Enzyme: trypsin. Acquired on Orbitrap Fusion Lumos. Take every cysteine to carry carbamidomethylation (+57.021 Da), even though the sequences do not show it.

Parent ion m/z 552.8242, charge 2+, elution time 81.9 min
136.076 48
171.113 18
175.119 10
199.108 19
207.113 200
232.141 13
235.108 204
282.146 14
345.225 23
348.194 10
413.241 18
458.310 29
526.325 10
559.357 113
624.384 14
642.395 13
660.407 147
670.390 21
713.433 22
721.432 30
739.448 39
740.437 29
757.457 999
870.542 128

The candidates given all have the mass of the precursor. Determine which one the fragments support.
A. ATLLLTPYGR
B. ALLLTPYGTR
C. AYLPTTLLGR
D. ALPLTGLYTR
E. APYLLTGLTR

C
b and y ions matched: 2 for A, 1 for B, 10 for C, 1 for D and 2 for E.

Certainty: 99%
Assignments: immonium Y = 136.076, internal LG = 171.113, y1+ = 175.119, internal PT = 199.108, a2+ = 207.113, y2+ = 232.141, b2+ = 235.108, y3+ = 345.225, b3+ = 348.194, internal LPTT = 413.241, y4+ = 458.310, internal PTTLL = 526.325, y5+ = 559.357, y6-H2O+ = 642.395, y6+ = 660.407, y7-H2O+ = 739.448, y7-NH3+ = 740.437, y7+ = 757.457, y8+ = 870.542